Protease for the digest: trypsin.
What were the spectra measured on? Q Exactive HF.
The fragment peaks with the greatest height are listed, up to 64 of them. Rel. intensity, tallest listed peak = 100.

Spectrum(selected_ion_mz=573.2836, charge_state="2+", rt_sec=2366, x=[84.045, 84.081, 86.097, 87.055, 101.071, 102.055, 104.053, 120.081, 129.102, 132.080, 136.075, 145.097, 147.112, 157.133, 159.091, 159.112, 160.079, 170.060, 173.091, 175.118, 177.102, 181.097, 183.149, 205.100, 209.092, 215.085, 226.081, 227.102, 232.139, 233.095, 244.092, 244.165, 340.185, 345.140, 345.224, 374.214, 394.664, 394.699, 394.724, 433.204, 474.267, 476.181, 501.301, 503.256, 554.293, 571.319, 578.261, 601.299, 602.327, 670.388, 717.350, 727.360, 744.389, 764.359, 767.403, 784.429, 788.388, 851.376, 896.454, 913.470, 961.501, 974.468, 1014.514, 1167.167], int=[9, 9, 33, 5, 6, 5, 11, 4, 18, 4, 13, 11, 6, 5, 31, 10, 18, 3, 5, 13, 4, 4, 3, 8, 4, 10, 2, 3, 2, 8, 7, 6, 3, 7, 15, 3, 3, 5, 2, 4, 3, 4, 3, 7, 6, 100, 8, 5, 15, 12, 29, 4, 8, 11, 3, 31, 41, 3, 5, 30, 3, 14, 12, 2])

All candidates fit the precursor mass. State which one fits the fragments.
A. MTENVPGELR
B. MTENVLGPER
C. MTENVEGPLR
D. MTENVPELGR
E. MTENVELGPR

D fits best. The matched b and y ions number 9 for A, 8 for B, 8 for C, 11 for D and 8 for E.

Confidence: very high, 99%
Labelled peaks:
m/z 84.05: E-H2O immonium
m/z 86.10: L/I immonium
m/z 87.06: N immonium
m/z 102.06: E immonium
m/z 104.05: M immonium
m/z 175.12: y1
m/z 205.10: a2
m/z 209.09: PE-H2O internal
m/z 215.09: b2-H2O
m/z 226.08: EN-H2O internal
m/z 227.10: PE internal
m/z 232.14: y2
m/z 233.10: b2
m/z 244.09: EN internal
m/z 340.19: PEL internal
m/z 345.14: TEN internal
m/z 345.22: y3
m/z 474.27: y4
m/z 476.18: b4
m/z 554.29: y5-NH3
m/z 571.32: y5
m/z 670.39: y6
m/z 767.40: y7-NH3
m/z 784.43: y7
m/z 896.45: y8-NH3
m/z 913.47: y8
m/z 1014.51: y9